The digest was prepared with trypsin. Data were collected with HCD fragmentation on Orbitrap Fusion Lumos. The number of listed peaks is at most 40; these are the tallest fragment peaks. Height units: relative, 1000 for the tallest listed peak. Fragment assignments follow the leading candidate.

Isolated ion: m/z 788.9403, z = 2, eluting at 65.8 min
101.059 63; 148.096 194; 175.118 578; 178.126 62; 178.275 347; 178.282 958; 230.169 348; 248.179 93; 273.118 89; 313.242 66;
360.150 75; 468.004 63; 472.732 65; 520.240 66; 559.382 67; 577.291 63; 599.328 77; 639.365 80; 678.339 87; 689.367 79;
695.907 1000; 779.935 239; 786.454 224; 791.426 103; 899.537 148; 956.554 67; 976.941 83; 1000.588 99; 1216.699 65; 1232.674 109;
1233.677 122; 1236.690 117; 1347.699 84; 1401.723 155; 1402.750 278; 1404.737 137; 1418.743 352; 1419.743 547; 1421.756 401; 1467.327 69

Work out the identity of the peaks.
175.118,y1
577.291,y5
678.339,y6
791.426,y7
639.365,y9^2
695.907,y10^2
786.454,b5
899.537,b6
1000.588,b7
1402.750,b11
273.118,y2-NH3
360.150,y3-NH3
779.935,p-H2O^2
230.169,cleaved tag

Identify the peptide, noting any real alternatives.
  ADLEK[TMT6plex]LTSLSDR 99%